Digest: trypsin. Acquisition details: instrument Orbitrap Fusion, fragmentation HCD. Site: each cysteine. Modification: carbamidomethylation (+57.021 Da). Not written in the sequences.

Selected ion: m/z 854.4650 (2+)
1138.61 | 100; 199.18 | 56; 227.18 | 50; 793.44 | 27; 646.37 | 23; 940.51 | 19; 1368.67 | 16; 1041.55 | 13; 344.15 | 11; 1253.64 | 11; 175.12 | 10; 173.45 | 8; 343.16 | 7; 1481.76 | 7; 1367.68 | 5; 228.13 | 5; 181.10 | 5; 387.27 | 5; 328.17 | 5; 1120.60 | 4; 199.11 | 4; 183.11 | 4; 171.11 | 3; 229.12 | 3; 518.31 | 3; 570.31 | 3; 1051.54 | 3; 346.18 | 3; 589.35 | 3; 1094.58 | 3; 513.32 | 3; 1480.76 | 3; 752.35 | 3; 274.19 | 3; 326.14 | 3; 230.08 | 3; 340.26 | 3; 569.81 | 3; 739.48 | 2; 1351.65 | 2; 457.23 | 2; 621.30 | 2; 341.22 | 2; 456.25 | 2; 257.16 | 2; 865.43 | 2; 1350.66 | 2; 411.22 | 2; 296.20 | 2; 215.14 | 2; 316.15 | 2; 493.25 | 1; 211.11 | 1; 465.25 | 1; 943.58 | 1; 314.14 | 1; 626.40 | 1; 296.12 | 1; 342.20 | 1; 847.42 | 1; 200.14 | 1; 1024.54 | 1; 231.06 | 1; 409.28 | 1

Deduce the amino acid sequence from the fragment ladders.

The precursor's neutral mass is 1706.915 Da, given m/z 854.4650 and charge 2+.

In the y series, reading runs from the C-terminus and begins at water plus a proton (19.018):
y1 175.12: +156.10 = R
y2 274.19: +99.07 = V
y3 387.27: +113.08 = L/I
y4 518.31: +131.04 = M
y5 589.35: +71.04 = A
y6 646.37: +57.02 = G
y7 793.44: +147.07 = F
y8 940.51: +147.07 = F
y9 1041.55: +101.04 = T
y10 1138.61: +97.06 = P
y11 1253.64: +115.03 = D
y12 1368.67: +115.03 = maybe D
y13 1481.76: +113.09 = L/I
Subtracting the last y ion from MH+: 226.16 = maybe L/I + L/I

b series read N-terminus first; origin at a proton (1.007):
b2 227.18: +226.17 = maybe L/I + L/I
b3 340.26: +113.08 = L/I
b5 570.31: +230.05 = maybe D + D

These steps get as far as [226.17 Da]L[115.03 Da]DPTFFGAMLVR, leaving the gaps open. Mass does not tell L from I, so L stands for either.

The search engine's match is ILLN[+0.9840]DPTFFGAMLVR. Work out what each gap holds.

226.17 Da is IL, whose residues add up to 226.168.
115.03 Da is N[+0.9840], whose residues add up to 115.027.
Calculated mass 1706.907 Da; observed 1706.915 Da.

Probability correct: 98%
Peak annotations: 1138.61 = y10; 199.18 = a2; 227.18 = b2; 793.44 = y7; 646.37 = y6; 940.51 = y8; 1368.67 = y12; 1041.55 = y9; 344.15 = int. LN[+0.9840]D; 1253.64 = y11; 175.12 = y1; 1481.76 = y13; 181.10 = int. PT-H2O; 387.27 = y3; 328.17 = int. PTF-H2O; 1120.60 = y10-H2O; 199.11 = int. PT; 171.11 = int. PT-CO; 229.12 = int. LN[+0.9840]; 518.31 = y4; 570.31 = b5; 346.18 = int. PTF; 589.35 = y5; 274.19 = y2; 340.26 = b3; 569.81 = y10++; 1351.65 = y12-NH3; 457.23 = int. LLN[+0.9840]D; 621.30 = int. PTFFGA; 257.16 = y2-NH3; 1350.66 = y12-H2O; 493.25 = int. PTFF; 314.14 = int. DPT; 296.12 = int. DPT-H2O; 342.20 = int. LLN[+0.9840]; 231.06 = int. N[+0.9840]D